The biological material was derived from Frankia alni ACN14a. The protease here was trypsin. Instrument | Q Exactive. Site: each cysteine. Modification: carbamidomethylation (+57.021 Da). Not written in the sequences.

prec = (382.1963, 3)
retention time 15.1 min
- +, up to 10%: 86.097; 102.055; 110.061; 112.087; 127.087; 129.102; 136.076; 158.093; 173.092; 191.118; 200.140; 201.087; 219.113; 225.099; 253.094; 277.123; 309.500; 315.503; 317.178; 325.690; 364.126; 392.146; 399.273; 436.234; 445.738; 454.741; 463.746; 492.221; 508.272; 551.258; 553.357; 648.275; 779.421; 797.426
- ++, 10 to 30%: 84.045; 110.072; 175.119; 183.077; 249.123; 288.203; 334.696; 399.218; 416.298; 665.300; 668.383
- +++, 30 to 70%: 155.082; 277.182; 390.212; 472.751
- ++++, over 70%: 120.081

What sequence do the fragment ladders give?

A precursor at m/z 382.1963 with charge 3+ means a neutral mass of 1143.567 Da.

y-ion ladder, read starting at the C-terminus, from H2O plus a proton (19.018):
y1 175.119: +156.101 = R
y2 288.203: +113.084 = L/I
y3 416.298: +128.095 = K
y4 553.357: +137.059 = H
y5 668.383: +115.026 = D
y6 797.426: +129.043 = E
Delta (MH+ - last y): 347.15 = a gap (residues unknown)

Reading, N- to C-terminus: <gap 347.15>EDHKLR (unresolved stretches are given as masses). L = Leu or Ile.

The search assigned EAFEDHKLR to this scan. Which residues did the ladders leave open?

EAF accounts for the 347.15 gap (calc. 347.148).
The whole peptide comes to 1143.567 Da, against 1143.567 measured.

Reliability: 99%
What each peak is:
imm(E-18) 84.045
imm(L/I) 86.097
a1 102.055
imm(H) 110.072
imm(R-17) 112.087
imm(F) 120.081
y1-17 158.093
a2 173.092
y1 175.119
b2-18 183.077
int AF-28 191.118
y3-17(2+) 200.140
b2 201.087
int AF 219.113
int DH-28 225.099
int DH 253.094
y4(2+) 277.182
y2 288.203
y7(3+) 315.503
y5-18(2+) 325.690
y5(2+) 334.696
y6-18(2+) 390.212
int FED 392.146
y6(2+) 399.218
y3-17 399.273
y3 416.298
y7-18(2+) 463.746
y7(2+) 472.751
y8(2+) 508.272
y4 553.357
y5 668.383
y6-18 779.421
y6 797.426